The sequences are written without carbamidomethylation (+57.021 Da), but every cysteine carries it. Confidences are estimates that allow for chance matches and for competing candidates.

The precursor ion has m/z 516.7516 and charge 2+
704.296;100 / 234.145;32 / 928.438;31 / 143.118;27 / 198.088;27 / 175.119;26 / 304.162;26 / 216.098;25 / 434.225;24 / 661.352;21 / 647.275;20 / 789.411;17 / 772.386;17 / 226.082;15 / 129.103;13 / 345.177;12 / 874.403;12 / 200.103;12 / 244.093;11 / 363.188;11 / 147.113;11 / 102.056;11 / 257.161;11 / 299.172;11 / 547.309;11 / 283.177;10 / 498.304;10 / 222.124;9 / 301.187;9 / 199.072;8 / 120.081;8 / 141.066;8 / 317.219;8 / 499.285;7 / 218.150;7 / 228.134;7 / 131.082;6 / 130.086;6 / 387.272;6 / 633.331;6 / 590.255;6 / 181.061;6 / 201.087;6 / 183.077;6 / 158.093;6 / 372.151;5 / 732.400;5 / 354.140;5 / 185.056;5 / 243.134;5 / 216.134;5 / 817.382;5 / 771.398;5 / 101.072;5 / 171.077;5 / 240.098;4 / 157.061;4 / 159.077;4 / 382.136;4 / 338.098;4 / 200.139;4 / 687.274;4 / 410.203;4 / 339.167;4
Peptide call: ENQGGLATDK (prob. 99%)
Theoretical neutral mass: 1031.4884 Da
Precursor mass error: +0.3 ppm
Explained intensity: 32%
Bonds covered: 6 of 9
Residues whose order the peaks leave open: E1-N2, T8-D9
Marked peaks: a2 at 216.098, y4 at 434.225, y7 at 661.352, y8 at 789.411, y8-17 at 772.386, b2-18 at 226.082, y1-18 at 129.103, y3-18 at 345.177, b2 at 244.093, y3 at 363.188, y1 at 147.113, a1 at 102.056, int(GGLA) at 299.172, y5 at 547.309, int(GGL) at 228.134, y1-17 at 130.086, b3 at 372.151, b3-18 at 354.140, y8-18 at 771.398, imm. Q at 101.072
Probably co-isolated: GTGIGGGNDER/2 at m/z 516.74, with b2 at 159.077, y1 at 175.119, y2 at 304.162, y5 at 590.255, y6 at 647.275, y7 at 704.296, y8 at 817.382, y9 at 874.403

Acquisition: The sample: organism: Arabidopsis thaliana; strain: Col-0; material: purified chloroplasts from rosette leaves; time: about 9 weeks after sowing; medium: potting mix, short day (10 h light); extract: PreOmics iST lysis, S-trap tryptic digest. The protease here was trypsin. Setup: Q Exactive HF, HCD.